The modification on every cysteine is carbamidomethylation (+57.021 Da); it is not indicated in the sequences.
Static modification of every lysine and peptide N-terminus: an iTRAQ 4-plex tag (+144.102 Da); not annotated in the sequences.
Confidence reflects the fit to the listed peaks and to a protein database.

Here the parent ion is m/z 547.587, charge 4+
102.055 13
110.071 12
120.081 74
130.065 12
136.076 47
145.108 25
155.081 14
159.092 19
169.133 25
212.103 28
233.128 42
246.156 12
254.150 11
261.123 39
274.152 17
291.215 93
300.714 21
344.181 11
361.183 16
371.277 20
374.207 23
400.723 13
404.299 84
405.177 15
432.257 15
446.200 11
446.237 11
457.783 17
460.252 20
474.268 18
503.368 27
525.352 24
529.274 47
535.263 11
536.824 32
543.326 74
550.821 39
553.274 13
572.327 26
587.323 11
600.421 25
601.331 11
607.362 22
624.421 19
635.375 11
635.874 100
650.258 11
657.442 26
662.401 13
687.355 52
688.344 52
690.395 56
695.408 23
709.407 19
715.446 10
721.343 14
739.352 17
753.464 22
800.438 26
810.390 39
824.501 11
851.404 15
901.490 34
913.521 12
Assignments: [(291.22, "y1"), (404.30, "y2"), (503.37, "y3"), (600.42, "y4"), (300.71, "y4²⁺"), (657.44, "y5"), (246.16, "b1"), (474.27, "b3"), (457.78, "b6²⁺"), (550.82, "b7²⁺"), (607.36, "b8²⁺"), (635.87, "b9²⁺"), (709.41, "b10²⁺"), (543.33, "precursor-NH3⁴⁺"), (254.15, "internal GPV"), (120.08, "immonium F"), (159.09, "immonium W"), (145.11, "intact tag")]
Candidates:
  TIDKPAWLGFLGPVIK	0.99
PTMs: only the fixed ones
Molecular formula: C98[13C]9H171N22[15N]3O23
Share of listed intensity explained: 41%
Bonds covered: 12 of 15
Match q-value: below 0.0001
Protein match: Ceruloplasmin (Cp, Q61147)
Position in protein: 83-98
Organism: Mus musculus
Measured neutral mass: 2186.319 Da
Order not shown by the fragments: I2-D3, K4-A6

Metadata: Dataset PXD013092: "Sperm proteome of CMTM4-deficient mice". This one is from Mus musculus. Conditions of this sample: material: sperm; itraq mix: Cmtm4 knockout and wild type. The protein sample was treated with trypsin for digestion. The experiment used Q Exactive as its mass spectrometer.